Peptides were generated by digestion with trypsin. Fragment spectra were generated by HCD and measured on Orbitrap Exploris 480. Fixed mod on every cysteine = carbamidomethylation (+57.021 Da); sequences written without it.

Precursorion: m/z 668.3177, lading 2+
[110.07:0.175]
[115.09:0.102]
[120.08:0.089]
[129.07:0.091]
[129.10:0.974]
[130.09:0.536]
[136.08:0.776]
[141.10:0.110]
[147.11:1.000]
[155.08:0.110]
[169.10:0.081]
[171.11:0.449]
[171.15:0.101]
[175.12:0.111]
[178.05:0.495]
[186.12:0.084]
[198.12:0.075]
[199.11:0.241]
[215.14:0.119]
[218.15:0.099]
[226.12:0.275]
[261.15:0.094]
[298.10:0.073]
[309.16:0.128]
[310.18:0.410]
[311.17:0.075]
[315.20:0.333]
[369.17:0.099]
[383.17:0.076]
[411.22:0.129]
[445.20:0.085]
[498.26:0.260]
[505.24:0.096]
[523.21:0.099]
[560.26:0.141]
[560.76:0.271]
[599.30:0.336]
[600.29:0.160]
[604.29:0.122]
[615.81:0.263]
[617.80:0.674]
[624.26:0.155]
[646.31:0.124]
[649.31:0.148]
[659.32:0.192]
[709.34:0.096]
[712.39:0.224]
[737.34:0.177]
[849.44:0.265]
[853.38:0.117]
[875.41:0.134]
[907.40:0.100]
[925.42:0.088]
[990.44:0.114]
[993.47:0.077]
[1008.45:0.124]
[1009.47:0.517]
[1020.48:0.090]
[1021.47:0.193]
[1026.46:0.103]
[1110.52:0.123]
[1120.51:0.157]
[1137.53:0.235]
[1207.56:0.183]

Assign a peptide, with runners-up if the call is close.
1) TPQCHLTSTYK: high

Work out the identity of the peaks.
[(110.07, "imm H"), (129.10, "y1-H2O"), (130.09, "y1-NH3"), (136.08, "imm Y"), (147.11, "y1"), (171.11, "a2"), (198.12, "PQ-CO internal"), (199.11, "b2"), (215.14, "LT internal"), (226.12, "PQ internal"), (298.10, "CH internal"), (309.16, "b3-H2O"), (310.18, "y2"), (369.17, "b6²⁺"), (411.22, "y3"), (498.26, "y4"), (505.24, "y8²⁺"), (523.21, "PQCH internal"), (560.26, "y9-H2O²⁺"), (560.76, "y9-NH3²⁺"), (599.30, "y5"), (617.80, "y10²⁺"), (624.26, "b5"), (659.32, "precursor-H2O²⁺"), (712.39, "y6"), (737.34, "b6"), (849.44, "y7"), (907.40, "b8-H2O"), (925.42, "b8"), (1008.45, "b9-H2O"), (1009.47, "y8"), (1026.46, "b9"), (1120.51, "y9-NH3"), (1137.53, "y9")]

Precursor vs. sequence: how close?
The calculated m/z comes out at 668.3217, for an error of -6.0 ppm.

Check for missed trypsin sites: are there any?
None were missed.

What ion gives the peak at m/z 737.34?
At m/z 737.34: b6, corresponding to the first 6 residues (TPQCHL), charge 1+.

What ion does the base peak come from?
m/z 147.11, ion y1, the last residue (K), charge 1+.